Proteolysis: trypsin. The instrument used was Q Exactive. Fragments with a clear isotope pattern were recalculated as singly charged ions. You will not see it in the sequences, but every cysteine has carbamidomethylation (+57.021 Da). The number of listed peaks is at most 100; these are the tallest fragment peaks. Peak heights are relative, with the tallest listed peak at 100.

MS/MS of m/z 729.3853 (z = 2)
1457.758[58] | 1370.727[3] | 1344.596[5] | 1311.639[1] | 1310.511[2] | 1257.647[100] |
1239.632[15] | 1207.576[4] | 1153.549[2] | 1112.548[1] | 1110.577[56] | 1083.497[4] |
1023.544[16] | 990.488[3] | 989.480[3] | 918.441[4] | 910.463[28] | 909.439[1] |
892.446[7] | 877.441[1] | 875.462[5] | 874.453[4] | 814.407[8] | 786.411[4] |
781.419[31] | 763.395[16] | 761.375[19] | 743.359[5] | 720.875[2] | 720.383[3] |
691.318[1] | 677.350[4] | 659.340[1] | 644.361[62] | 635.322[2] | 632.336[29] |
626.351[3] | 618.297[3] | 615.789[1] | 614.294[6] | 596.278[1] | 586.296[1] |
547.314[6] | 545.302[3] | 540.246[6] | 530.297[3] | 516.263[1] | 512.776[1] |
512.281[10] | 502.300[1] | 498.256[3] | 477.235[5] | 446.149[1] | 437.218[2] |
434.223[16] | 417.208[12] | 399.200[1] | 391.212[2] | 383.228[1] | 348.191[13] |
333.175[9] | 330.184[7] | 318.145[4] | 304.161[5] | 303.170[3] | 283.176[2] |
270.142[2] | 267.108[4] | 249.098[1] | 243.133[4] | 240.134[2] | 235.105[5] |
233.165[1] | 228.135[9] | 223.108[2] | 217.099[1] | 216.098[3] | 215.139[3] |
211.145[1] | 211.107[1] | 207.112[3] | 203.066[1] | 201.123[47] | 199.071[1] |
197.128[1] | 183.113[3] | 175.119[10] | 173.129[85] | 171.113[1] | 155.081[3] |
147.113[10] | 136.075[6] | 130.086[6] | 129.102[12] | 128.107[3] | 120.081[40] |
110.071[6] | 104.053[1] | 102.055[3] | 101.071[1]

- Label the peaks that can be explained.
  102.06 = immonium E, 110.07 = immonium H, 120.08 = immonium F, 129.10 = y1-H2O, 130.09 = y1-NH3, 147.11 = y1, 173.13 = a2, 183.11 = b2-H2O, 197.13 = internal-LT-H2O, 201.12 = b2, 211.15 = internal-PL, 215.14 = internal-LT, 243.13 = internal-LE, 249.10 = internal-EH-H2O, 267.11 = internal-EH, 330.18 = b3-H2O, 333.18 = y3, 348.19 = b3, 391.21 = y7^2, 417.21 = b4-H2O, 434.22 = y4, 477.24 = internal-FSLE, 498.26 = internal-PLTGE, 512.28 = y9^2, 512.78 = b9^2, 530.30 = b5-H2O, 547.31 = y5, 626.35 = y6-H2O, 644.36 = y6, 659.34 = b6-H2O, 677.35 = b6, 720.38 = parent-H2O^2, 720.88 = parent-NH3^2, 781.42 = y7, 786.41 = a7, 814.41 = b7, 892.45 = y8-H2O, 910.46 = y8, 1023.54 = y9, 1110.58 = y10, 1239.63 = y11-H2O, 1257.65 = y11, 1370.73 = y12, 1457.76 = parent

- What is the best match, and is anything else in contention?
  SIFSLEHPLTGEK
Probability correct: 99%

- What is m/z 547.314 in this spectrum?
  Peak m/z 547.314 -> y5: the last 5 residues (LTGEK), charge 1+.